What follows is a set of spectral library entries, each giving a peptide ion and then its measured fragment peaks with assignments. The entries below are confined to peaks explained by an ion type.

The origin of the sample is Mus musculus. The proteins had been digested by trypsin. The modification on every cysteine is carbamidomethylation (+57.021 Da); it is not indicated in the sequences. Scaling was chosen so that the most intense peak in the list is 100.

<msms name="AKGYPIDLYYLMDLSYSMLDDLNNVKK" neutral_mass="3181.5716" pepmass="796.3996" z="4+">
<mass>104.053 120.081 129.102 130.086 136.076 147.113 183.149 200.139 201.123 211.144 217.137 219.079 223.107 228.133 229.117 245.132 247.074 249.159 251.102 275.208 277.155 298.140 299.139 316.149 320.124 326.171 327.133 338.135 360.157 373.198 392.181 392.230 415.742 420.223 429.741 439.257 440.220 447.189 488.324 511.271 523.221 595.320 602.358 630.363 638.832 715.446 720.361 745.386 763.878 811.410 820.422 830.475 858.471 877.932 928.478 943.456 945.500 999.997 1021.535 1058.585 1081.521 1184.599 1189.623 1276.657 1297.688 1439.722 1526.753</mass>
<int>6 13 15 3 100 7 5 3 9 3 5 3 5 2 6 2 6 16 3 6 10 3 5 3 2 9 5 2 10 2 2 2 2 5 2 3 2 2 3 2 3 2 5 3 5 7 5 14 8 3 7 10 17 11 2 15 15 8 18 13 5 11 10 18 3 7 7</int>
<annotation>"Imm-M" "b3-H2O 2+" "y1-H2O" "y1-NH3" "Imm-Y" "y1" "internal-PI-CO" "b2" "internal-LS" "internal-PI" "internal-LM-CO" "internal-SM" "internal-SY-CO" "internal-LN" "internal-ID" "internal-LM" "internal-MD" "internal-LY-CO" "internal-SY" "y2" "internal-LY" "internal-DLS-H2O" "internal-YY-CO" "internal-DLS" "internal-SYS-H2O" "internal-PID" "internal-YY" "internal-SYS" "internal-LMD" "b7 2+" "internal-DLY" "a4" "y7 2+" "b4" "b8 2+" "internal-PIDL" "internal-LYY" "internal-MDLS" "y4" "b9 2+" "internal-YLMD" "y10 2+" "y5" "b6" "y11 2+" "y6" "y12 2+" "b7" "y13 2+" "y14-H2O 2+" "y14 2+" "y7" "b8" "y15 2+" "y8-NH3" "y16 2+" "y8" "y17 2+" "b9" "y9" "y18 2+" "b10" "y10" "y11" "b11" "y12" "y13"</annotation>
</msms>
Est. probability: 0.99

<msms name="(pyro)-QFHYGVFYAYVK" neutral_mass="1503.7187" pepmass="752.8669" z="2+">
<mass>101.071 110.072 120.081 129.102 130.086 136.076 147.113 207.113 235.106 246.181 273.136 301.127 304.166 368.171 382.177 396.166 398.169 409.245 480.282 513.231 531.231 559.229 616.249 623.816 643.347 715.319 790.413 834.390 862.387 889.480 946.503 997.458 1025.451 1096.488 1109.565 1231.551 1259.554</mass>
<int>6 84 30 37 27 96 47 3 7 27 5 6 3 35 8 100 4 17 13 4 20 23 33 12 10 44 16 7 39 6 34 7 32 44 24 8 12</int>
<annotation>"Imm-Q" "Imm-H" "Imm-F" "y1-H2O" "y1-NH3" "Imm-Y" "y1" "internal-YA-CO" "internal-YA" "y2" "internal-HY-CO" "internal-HY" "internal-GVF" "a3" "internal-FYA" "b3" "internal-YAY" "y3" "y4" "b8 2+" "a4" "b4" "b5" "y10 2+" "y5" "b6" "y6" "a7" "b7" "y7" "y8" "a8" "b8" "b9" "y9" "a10" "b10"</annotation>
</msms>
Est. probability: 0.99

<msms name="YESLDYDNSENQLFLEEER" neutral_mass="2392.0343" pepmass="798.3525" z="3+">
<mass>101.071 102.055 120.081 136.076 158.092 175.119 265.118 293.113 304.161 316.150 362.133 380.144 433.205 544.237 562.246 590.243 675.330 822.398 886.341 935.483 1063.541 1160.556 1177.581</mass>
<int>8 16 39 65 6 39 35 34 22 8 8 14 20 7 38 6 54 100 5 45 10 5 16</int>
<annotation>"Imm-Q" "Imm-E" "Imm-F" "Imm-Y" "y1-NH3" "y1" "a2" "b2" "y2" "internal-SLD" "b3-H2O" "b3" "y3" "y4-H2O" "y4" "b5-H2O" "y5" "y6" "b7" "y7" "y8" "y9-NH3" "y9"</annotation>
</msms>
Est. probability: 0.99

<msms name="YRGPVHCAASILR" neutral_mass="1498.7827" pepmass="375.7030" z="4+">
<mass>110.072 112.087 133.043 136.076 141.066 157.108 158.092 159.077 173.128 175.119 183.113 201.124 204.079 232.075 254.150 271.176 288.203 298.097 303.111 303.144 355.690 401.286 435.705 470.307 471.224 488.319 506.742 541.253 545.322 550.264 573.314 682.380 710.372</mass>
<int>27 2 15 15 4 2 9 16 15 48 3 17 4 4 2 12 100 3 3 3 27 20 45 2 29 33 16 13 9 5 18 3 19</int>
<annotation>"Imm-H" "Imm-R-NH3" "Imm-C(cam)" "Imm-Y" "internal-AS-H2O" "y1-H2O" "y1-NH3" "internal-AS" "internal-SI-CO" "y1" "internal-SI-H2O" "internal-SI" "internal-CA-CO" "internal-CA" "internal-GPV" "y2-NH3" "y2" "internal-HC" "internal-CAA" "b2-NH3" "b6 2+" "y3" "b7 2+" "y4-H2O" "b8 2+" "y4" "b9 2+" "b10-H2O 2+" "a5" "b10 2+" "b5" "a6" "b6"</annotation>
</msms>
Est. probability: 0.99

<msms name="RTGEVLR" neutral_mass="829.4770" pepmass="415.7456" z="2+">
<mass>102.055 112.087 157.108 158.092 175.119 271.176 387.271 406.741 407.234 426.209 444.220 526.263 543.289 573.340 639.343 656.372 674.382</mass>
<int>18 15 10 25 100 8 8 20 53 16 22 8 26 12 4 23 27</int>
<annotation>"Imm-E" "Imm-R-NH3" "y1-H2O" "y1-NH3" "y1" "y2-NH3" "y3" "parent-H2O 2+" "parent-NH3 2+" "b4-H2O" "b4" "b5-NH3" "b5" "y5" "b6-NH3" "b6" "y6"</annotation>
</msms>
Est. probability: 0.95

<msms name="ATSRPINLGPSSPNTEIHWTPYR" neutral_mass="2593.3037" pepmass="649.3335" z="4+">
<mass>102.055 110.071 136.076 145.098 155.081 157.097 159.092 167.081 173.092 175.119 185.092 212.102 243.134 325.186 370.705 416.227 427.249 430.211 435.235 442.194 447.247 455.758 496.248 536.284 562.274 626.366 658.822 698.345 698.835 707.349 722.361 740.404 741.862 742.361 750.867 794.383 834.401 842.910 843.404 853.492 859.419 871.411 882.511 910.510 972.507 1101.546 1202.600 1413.685</mass>
<int>13 24 35 22 12 18 69 10 18 33 14 16 12 9 16 12 14 12 33 9 10 13 9 38 21 16 9 8 7 74 52 100 10 11 30 23 10 30 38 18 53 14 9 63 23 13 11 18</int>
<annotation>"Imm-E" "Imm-H" "Imm-Y" "a2" "b2-H2O" "internal-PS-CO" "Imm-W" "internal-PS-H2O" "b2" "y1" "internal-PS" "internal-PN" "internal-EI" "internal-PIN" "b7 2+" "b4" "b8 2+" "y6 2+" "y3" "internal-PNTE" "b9-NH3 2+" "b9 2+" "b5-NH3" "y4" "y14 3+" "b6" "y10 2+" "y11-H2O 2+" "y11-NH3 2+" "y11 2+" "y5" "b7" "y12-H2O 2+" "y12-NH3 2+" "y12 2+" "y13 2+" "y14-NH3 2+" "y14 2+" "y14 2+ 13C" "b8" "y6" "y15 2+" "a9" "b9" "y7" "y8" "y9" "y11"</annotation>
</msms>
Est. probability: 0.99